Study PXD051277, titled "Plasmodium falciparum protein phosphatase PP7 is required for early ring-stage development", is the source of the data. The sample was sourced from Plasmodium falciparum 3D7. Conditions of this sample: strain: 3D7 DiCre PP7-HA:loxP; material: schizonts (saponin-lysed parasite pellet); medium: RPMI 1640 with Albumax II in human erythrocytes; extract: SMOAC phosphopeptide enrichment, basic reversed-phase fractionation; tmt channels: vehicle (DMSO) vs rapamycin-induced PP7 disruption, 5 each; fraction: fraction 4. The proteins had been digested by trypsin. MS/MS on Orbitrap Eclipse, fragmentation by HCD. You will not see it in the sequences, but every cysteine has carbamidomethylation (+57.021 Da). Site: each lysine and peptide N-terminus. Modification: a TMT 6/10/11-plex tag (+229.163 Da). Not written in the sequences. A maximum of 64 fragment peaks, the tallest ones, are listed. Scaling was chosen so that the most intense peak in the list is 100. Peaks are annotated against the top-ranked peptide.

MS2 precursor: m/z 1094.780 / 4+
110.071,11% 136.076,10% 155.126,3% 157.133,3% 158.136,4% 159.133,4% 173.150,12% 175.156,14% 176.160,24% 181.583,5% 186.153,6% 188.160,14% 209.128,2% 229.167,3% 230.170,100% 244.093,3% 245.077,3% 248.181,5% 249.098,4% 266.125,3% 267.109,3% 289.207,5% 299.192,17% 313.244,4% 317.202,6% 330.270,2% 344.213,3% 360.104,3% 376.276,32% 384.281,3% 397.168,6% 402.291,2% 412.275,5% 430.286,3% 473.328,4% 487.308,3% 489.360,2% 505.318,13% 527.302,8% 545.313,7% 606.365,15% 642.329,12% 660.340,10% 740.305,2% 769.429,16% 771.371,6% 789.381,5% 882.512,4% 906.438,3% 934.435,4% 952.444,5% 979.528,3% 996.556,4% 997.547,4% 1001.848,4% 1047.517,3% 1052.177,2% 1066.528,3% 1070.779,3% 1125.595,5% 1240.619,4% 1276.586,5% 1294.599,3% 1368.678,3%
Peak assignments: y1 +K (376.276) | y2 +E (505.318) | y3 +T (606.365) | y4 +Y (769.429) | y5 +I (882.512) | y6 +N (996.556) | y7 +E (1125.595) | y8 +D (1240.619) | y9 +Q (1368.678) | b1 +S(+79.97) (397.168) | b4 +IDD (740.305) | y2-H2O (487.308) | y6-NH3 (979.528) | b2-H3PO4 (412.275) | b3-H3PO4 (527.302) | b4-H3PO4 (642.329) | b5-H3PO4 (771.371) | b6-H3PO4 (934.435) | b7-H3PO4 (1047.517) | b9-H3PO4 (1276.586) | int DDE (360.104) | imm H (110.071) | imm Y (136.076) | whole tag (230.170)
Candidate: S(+79.97)IDDEYINDNRVNNGNIKEEHQDENIYTEK
Reliability: 99%
Modified residues: phosphorylation on S1; Molecular formula: C174[13C]12H291N47[15N]3O69P; Intensity explained: 56%; Protein's organism: Plasmodium falciparum; Order not shown by the fragments: I2-D4, E5-H21